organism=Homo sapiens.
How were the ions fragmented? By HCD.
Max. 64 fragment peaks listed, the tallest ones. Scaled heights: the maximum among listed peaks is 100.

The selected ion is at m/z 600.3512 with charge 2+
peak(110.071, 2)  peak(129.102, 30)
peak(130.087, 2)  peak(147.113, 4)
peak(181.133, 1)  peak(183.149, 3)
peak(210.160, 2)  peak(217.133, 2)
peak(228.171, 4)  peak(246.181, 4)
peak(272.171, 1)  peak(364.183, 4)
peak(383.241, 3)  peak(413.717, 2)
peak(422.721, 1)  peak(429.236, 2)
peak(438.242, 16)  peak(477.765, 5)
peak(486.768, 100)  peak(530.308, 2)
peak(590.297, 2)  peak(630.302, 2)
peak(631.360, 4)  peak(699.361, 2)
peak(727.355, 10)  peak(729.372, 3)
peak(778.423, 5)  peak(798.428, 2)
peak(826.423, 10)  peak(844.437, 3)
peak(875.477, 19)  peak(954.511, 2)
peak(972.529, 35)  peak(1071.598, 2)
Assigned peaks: 110.071 imm(H); 129.102 y1-H2O+; 130.087 y1-NH3+; 147.113 y1+; 210.160 b2-H2O+; 228.171 b2+; 246.181 y2+; 383.241 y3+; 429.236 y7-H2O++; 438.242 y7++; 477.765 b8++; 486.768 y8++; 530.308 y4+; 590.297 internal PPFTF; 630.302 internal PFTFH; 631.360 y5+; 727.355 internal PPFTFH; 729.372 internal PFTFHV; 778.423 y6+; 875.477 y7+; 954.511 b8+; 972.529 y8+; 1071.598 y9+
Assignment: KVPPFTFHVK
Confidence: 0.99
Alternative assignments: none
Chemical formula: C60H90N14O12
Mass error: +1.3 ppm
Matched intensity: 89%
From protein: Caveolae-associated protein 1 (CAVIN1, Q6NZI2)
Protein positions: 317-326
Taxon: Homo sapiens
Order not shown by the fragments: none